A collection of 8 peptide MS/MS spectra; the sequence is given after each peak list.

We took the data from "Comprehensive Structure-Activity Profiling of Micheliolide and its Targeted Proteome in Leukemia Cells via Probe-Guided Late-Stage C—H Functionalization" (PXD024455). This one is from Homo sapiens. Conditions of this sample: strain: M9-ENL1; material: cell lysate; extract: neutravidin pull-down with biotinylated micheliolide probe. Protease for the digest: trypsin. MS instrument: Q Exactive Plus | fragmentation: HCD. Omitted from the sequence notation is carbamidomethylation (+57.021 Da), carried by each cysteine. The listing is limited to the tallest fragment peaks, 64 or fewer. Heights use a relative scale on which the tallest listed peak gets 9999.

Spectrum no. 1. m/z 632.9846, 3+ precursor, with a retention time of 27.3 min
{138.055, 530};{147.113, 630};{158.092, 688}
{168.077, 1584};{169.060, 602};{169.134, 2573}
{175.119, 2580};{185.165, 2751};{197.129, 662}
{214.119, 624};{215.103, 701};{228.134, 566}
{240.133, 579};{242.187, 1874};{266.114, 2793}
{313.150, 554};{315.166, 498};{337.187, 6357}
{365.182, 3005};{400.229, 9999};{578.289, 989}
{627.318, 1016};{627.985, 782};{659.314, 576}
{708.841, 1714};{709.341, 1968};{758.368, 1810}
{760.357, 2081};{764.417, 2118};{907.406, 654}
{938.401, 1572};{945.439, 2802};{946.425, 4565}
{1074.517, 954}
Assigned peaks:
- a_2, 158.092
- b_2-H2O, 168.077
- b_2-NH3, 169.060
- int PV-CO, 169.134
- y_1, 175.119
- int PV, 197.129
- int VD, 215.103
- int VQ, 228.134
- b_3-NH3, 266.114
- int KGE, 315.166
- b_4-NH3, 365.182
- y_3, 400.229
- b_6-H2O, 578.289
- precursor-NH3+++, 627.318
- y_6, 659.314
- y_13++, 708.841
- y_13++ isotope, 709.341
- y_14++, 758.368
- y_7, 760.357
- y_9, 946.425
- y_10, 1074.517
Proposed peptide: QGPVVDVQKGETGSDPQR (0.90)
Intensity explained: 66% | Bond coverage: 8 of 17

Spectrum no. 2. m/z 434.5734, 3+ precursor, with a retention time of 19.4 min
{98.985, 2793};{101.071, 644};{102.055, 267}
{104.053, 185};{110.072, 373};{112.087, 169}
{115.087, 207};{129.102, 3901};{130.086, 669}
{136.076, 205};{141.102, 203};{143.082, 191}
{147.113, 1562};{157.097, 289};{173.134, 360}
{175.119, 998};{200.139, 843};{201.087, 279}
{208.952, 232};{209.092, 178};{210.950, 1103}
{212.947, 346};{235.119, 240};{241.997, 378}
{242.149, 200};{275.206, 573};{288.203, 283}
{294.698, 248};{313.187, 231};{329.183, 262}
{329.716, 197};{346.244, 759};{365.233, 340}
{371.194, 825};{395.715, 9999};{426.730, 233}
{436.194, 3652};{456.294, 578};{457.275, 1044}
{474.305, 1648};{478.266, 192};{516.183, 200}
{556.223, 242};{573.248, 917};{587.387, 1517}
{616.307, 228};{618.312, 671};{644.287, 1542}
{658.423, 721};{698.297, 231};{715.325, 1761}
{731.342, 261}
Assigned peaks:
- imm(Q), 101.071
- imm(E), 102.055
- y_1-H2O, 129.102
- y_1-NH3, 130.086
- y_1, 147.113
- b_2, 200.139
- y_2, 275.206
- int ALQ, 313.187
- b_3, 329.183
- y_6++, 329.716
- y_3, 346.244
- y_7++, 365.233
- int DAAL, 371.194
- y_4-H2O, 456.294
- y_4-NH3, 457.275
- y_4, 474.305
- y_9-H2O++, 478.266
- b_5-NH3, 556.223
- b_5, 573.248
- y_5, 587.387
- b_6, 644.287
- y_6, 658.423
- b_7-NH3, 698.297
- b_7, 715.325
Proposed peptide: KAEEDAALQAKK (0.99)
Intensity explained: 46% | Bond coverage: 9 of 11

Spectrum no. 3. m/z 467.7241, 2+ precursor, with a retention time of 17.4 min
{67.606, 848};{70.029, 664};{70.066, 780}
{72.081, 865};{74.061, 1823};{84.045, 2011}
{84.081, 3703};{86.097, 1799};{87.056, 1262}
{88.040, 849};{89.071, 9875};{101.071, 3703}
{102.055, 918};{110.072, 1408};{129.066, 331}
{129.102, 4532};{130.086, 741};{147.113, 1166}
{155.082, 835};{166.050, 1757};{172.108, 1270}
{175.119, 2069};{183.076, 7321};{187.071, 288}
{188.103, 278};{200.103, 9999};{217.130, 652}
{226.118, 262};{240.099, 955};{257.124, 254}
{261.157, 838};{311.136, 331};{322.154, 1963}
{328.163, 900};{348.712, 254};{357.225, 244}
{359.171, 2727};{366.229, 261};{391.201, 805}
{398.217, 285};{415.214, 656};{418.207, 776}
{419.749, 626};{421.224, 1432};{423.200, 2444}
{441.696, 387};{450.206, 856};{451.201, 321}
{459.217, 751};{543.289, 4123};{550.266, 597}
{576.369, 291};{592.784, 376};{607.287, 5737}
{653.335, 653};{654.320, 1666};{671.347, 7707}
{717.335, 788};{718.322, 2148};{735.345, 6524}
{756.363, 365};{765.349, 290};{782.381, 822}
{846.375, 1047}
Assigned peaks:
- imm(V), 72.081
- imm(E-H2O), 84.045
- imm(Q), 101.071
- imm(E), 102.055
- a_2, 172.108
- y_1, 175.119
- b_2-NH3, 183.076
- int GE, 187.071
- b_2, 200.103
- int QQ, 257.124
- b_3-NH3, 311.136
- y_2, 322.154
- b_3, 328.163
- y_3-CH4SO, 357.225
- y_6-H2O++, 359.171
- y_3, 421.224
- y_7-H2O++, 423.200
- y_5-CH4SO, 543.289
- y_4, 550.266
- y_5, 607.287
- y_6-CH4SO, 671.347
- y_6-H2O, 717.335
- y_6-NH3, 718.322
- y_6, 735.345
- y_7-NH3, 846.375
Proposed peptide: AQQGEVM[+15.9949]R (0.99)
Intensity explained: 60% | Bond coverage: 6 of 7

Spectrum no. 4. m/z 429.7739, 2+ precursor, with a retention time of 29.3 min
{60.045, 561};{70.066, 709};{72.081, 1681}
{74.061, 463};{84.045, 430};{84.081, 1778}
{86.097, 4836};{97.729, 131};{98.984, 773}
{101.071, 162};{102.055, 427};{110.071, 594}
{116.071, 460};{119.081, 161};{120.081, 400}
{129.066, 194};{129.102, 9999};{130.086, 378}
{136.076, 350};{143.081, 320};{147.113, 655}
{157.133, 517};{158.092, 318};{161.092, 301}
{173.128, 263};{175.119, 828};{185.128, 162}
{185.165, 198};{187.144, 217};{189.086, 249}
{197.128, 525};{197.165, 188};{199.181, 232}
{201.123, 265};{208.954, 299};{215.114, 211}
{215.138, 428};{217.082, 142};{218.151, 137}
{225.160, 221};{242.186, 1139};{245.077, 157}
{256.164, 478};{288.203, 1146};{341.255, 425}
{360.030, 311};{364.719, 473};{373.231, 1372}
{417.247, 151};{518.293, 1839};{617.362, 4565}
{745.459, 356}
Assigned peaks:
- imm(V), 72.081
- imm(T), 74.061
- imm(E-H2O), 84.045
- imm(K-NH3), 84.081
- imm(L/I), 86.097
- imm(E), 102.055
- y_1-NH3, 158.092
- int VT-CO, 173.128
- y_1, 175.119
- int VT, 201.123
- b_2-NH3, 225.160
- b_2, 242.186
- y_2, 288.203
- b_3, 341.255
- y_6-NH3++, 364.719
- y_6++, 373.231
- y_3, 417.247
- y_4, 518.293
- y_5, 617.362
- y_6, 745.459
Proposed peptide: LKVTELR (0.98)
Intensity explained: 53% | Bond coverage: 6 of 6

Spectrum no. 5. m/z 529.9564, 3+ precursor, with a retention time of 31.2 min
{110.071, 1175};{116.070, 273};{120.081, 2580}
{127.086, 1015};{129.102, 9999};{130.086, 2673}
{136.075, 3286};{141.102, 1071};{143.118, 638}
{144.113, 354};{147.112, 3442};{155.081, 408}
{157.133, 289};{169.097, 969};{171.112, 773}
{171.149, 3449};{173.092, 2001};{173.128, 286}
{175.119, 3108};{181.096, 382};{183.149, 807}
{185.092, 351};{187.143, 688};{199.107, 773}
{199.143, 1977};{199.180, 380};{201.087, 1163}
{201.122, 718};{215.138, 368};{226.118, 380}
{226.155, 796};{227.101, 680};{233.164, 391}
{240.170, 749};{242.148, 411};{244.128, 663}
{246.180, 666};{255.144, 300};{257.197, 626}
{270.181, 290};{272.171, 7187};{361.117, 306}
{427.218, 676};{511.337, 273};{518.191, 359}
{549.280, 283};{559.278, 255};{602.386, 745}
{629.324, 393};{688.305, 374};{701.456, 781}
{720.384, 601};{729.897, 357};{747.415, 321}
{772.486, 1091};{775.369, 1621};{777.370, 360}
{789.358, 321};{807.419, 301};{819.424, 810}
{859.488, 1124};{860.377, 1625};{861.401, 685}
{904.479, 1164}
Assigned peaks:
- y_1-H2O, 129.102
- y_1-NH3, 130.086
- y_1, 147.112
- y_2, 246.180
- b_5, 559.278
- y_5, 602.386
- b_6, 688.305
- y_6, 701.456
- y_7, 772.486
Proposed peptide: KVEDSEQAVDKLVK (0.90)
Intensity explained: 27% | Bond coverage: 7 of 13

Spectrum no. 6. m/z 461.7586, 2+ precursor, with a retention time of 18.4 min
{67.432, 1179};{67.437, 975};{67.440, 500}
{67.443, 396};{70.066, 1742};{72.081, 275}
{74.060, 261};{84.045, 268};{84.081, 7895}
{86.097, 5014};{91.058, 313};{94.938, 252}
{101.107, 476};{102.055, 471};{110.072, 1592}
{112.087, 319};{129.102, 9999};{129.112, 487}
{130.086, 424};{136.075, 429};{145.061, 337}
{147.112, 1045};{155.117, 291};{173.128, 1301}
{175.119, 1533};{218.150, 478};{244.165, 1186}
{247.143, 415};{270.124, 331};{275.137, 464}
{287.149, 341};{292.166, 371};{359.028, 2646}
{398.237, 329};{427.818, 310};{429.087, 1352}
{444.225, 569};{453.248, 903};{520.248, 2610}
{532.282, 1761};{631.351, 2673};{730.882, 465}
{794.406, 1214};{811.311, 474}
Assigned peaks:
- imm(V), 72.081
- imm(T), 74.060
- imm(Q-NH3), 84.045
- imm(K-NH3), 84.081
- a_1, 101.107
- imm(R-NH3), 112.087
- imm(R), 129.112
- imm(Y), 136.075
- y_1, 175.119
- b_2-NH3, 275.137
- b_2, 292.166
- precursor-NH3++, 453.248
- y_5, 532.282
- y_6, 631.351
- y_7, 794.406
Proposed peptide: KYVTGAQR (0.99)
Intensity explained: 34% | Bond coverage: 4 of 7

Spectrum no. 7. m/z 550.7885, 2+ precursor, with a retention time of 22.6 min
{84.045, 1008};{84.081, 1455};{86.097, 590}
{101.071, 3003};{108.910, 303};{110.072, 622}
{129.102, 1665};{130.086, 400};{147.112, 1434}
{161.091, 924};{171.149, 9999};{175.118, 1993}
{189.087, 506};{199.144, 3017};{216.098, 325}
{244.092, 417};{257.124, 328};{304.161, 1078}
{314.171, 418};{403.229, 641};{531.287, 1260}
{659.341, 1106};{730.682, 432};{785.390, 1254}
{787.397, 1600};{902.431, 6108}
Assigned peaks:
- imm(E-H2O), 84.045
- imm(Q), 101.071
- a_2, 171.149
- y_1, 175.118
- b_2, 199.144
- int DQ-CO, 216.098
- int DQ, 244.092
- int QQ, 257.124
- y_2, 304.161
- b_3, 314.171
- y_3, 403.229
- y_4, 531.287
- y_5, 659.341
- y_6, 787.397
- y_7, 902.431
Proposed peptide: VVDQQQVER (0.99)
Intensity explained: 77% | Bond coverage: 7 of 8

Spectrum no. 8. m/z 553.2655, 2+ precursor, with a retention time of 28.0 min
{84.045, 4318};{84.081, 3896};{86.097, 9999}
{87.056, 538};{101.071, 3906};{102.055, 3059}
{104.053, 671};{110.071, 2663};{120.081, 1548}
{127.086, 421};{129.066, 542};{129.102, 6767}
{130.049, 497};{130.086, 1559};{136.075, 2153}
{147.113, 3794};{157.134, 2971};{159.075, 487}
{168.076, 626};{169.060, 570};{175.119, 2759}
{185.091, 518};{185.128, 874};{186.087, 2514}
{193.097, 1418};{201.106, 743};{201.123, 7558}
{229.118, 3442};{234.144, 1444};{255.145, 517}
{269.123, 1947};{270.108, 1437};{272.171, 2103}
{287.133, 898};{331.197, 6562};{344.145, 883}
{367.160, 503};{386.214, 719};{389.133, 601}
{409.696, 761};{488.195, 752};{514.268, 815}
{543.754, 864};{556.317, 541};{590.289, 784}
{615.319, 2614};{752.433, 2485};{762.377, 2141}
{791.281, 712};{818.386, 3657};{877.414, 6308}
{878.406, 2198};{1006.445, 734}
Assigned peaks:
- imm(E-H2O), 84.045
- imm(N), 87.056
- imm(Q), 101.071
- imm(E), 102.055
- imm(F), 120.081
- y_1, 175.119
- a_2, 201.123
- b_2, 229.118
- y_2-NH3, 255.145
- y_2, 272.171
- b_3, 344.145
- y_3, 386.214
- y_4, 514.268
- y_5, 615.319
- y_6, 762.377
- y_7, 877.414
- y_8, 1006.445
Proposed peptide: VEDFTQNPR (0.99)
Intensity explained: 39% | Bond coverage: 8 of 8